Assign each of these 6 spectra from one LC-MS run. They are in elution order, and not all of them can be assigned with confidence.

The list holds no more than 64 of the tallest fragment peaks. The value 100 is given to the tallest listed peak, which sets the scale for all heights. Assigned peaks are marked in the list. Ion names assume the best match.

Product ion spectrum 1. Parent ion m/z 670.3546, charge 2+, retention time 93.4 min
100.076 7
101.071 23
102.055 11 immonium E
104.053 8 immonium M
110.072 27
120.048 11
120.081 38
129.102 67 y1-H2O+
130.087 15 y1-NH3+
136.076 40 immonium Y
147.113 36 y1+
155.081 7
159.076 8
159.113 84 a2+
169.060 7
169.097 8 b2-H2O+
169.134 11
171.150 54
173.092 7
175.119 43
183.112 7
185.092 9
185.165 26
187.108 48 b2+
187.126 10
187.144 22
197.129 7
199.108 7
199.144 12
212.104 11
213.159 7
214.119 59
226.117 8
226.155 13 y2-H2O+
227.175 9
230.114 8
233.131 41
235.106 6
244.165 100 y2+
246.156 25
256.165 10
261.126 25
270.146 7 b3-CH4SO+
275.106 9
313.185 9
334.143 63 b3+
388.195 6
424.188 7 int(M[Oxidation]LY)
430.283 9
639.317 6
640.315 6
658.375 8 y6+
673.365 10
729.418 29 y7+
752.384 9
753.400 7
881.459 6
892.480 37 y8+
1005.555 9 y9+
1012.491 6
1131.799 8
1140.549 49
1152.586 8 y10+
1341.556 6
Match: SVM[Oxidation]LYAAETIPK at M+1
Probability correct: 99%
PTMs: oxidation on M3; Molecular formula: C60H99N13O19S

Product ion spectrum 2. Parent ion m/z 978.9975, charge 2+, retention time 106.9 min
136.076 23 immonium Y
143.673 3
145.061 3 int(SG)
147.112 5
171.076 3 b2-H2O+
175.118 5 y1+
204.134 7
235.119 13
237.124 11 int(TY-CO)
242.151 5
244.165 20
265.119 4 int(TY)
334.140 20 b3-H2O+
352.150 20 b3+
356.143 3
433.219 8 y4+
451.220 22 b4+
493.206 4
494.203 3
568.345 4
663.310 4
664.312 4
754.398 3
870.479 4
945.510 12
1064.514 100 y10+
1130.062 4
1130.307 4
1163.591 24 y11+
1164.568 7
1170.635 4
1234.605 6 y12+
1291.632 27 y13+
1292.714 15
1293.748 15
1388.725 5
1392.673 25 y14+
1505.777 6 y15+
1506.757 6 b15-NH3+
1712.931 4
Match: STYVITGAVPGNTYVSGNR at M+1
Probability correct: 99%
PTMs: none; Molecular formula: C85H134N24O29

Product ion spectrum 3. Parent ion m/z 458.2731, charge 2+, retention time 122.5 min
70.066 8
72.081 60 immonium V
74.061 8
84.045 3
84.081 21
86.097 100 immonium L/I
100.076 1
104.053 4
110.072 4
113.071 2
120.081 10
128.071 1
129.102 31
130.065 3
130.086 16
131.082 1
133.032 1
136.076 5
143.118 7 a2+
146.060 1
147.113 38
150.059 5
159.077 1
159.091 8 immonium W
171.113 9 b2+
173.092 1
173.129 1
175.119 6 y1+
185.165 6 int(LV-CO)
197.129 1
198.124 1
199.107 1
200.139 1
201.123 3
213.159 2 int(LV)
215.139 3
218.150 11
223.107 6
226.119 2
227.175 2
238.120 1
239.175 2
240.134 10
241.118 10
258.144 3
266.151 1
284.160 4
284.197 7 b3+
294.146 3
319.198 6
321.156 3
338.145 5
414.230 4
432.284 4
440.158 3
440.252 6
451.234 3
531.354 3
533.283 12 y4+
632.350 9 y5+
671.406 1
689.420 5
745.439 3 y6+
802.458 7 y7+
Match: LGLVGW[Oxidation]VR
Probability correct: 55%
Competing matches: anything else (45%)

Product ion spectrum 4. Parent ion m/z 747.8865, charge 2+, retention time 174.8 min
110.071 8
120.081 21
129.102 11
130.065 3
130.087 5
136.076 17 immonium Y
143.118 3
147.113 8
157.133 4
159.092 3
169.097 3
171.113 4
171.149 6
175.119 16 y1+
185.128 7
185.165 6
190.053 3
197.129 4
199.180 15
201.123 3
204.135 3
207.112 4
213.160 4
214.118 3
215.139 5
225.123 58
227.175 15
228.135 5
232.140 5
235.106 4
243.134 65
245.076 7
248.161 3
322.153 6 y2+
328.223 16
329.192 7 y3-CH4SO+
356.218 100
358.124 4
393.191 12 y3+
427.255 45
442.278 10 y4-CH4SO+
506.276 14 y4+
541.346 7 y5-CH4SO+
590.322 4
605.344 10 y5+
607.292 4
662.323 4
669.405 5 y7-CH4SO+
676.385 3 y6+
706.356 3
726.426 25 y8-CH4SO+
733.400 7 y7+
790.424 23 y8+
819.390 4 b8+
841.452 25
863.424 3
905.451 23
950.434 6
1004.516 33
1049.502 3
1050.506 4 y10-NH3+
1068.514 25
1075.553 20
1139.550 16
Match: [Carbamyl]-SILAYNGGAVLAM[Oxidation]R
Probability correct: 35%
Competing matches: anything else (65%)

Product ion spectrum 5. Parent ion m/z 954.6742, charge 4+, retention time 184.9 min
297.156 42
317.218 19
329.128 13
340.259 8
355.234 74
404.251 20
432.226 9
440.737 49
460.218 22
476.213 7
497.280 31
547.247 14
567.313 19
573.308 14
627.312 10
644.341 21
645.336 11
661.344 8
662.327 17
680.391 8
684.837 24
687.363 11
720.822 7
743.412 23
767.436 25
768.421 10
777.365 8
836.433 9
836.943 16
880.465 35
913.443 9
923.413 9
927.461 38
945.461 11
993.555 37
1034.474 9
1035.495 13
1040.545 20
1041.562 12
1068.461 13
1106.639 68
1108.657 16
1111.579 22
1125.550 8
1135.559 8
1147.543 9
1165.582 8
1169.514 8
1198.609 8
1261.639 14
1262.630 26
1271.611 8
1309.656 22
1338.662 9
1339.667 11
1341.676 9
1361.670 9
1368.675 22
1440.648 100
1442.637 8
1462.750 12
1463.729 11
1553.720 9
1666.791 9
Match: no reliable match

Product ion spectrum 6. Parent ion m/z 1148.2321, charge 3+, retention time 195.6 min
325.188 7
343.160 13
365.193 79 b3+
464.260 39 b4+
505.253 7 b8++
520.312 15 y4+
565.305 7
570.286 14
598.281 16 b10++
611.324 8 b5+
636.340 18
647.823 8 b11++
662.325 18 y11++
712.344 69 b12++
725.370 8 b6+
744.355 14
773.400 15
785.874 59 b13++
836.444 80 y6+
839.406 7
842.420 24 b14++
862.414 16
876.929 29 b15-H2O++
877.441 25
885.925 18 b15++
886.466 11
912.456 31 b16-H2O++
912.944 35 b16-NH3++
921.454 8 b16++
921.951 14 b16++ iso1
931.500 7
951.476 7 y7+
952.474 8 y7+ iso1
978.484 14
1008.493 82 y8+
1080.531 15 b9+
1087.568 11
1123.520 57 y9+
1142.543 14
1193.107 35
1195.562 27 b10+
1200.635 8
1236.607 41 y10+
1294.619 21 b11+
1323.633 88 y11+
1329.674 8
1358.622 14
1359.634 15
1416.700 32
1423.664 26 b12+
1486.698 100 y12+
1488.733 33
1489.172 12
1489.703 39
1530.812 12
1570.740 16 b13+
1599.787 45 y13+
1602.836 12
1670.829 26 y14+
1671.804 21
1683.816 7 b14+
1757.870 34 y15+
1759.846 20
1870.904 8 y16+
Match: INHVFNHFADVEFLSALYSLDGDC[Carbamidomethyl]RPYLK at M+2
Probability correct: 99%
PTMs: carbamidomethylation on C24; Molecular formula: C158H230N40O45S

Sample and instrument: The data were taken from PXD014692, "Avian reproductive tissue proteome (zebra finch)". Material from Taeniopygia guttata was analysed. The study characterises the germline-restricted chromosome (GRC) of the zebra finch and tests whether GRC-linked gene paralogs are translated. Testes from seven males and ovaries from two females were analysed by gel-fractionated shotgun proteomics, searching for peptides specific to GRC-linked versus autosomal paralogs. Protein digestion was performed with trypsin. Setup: Q Exactive, HCD.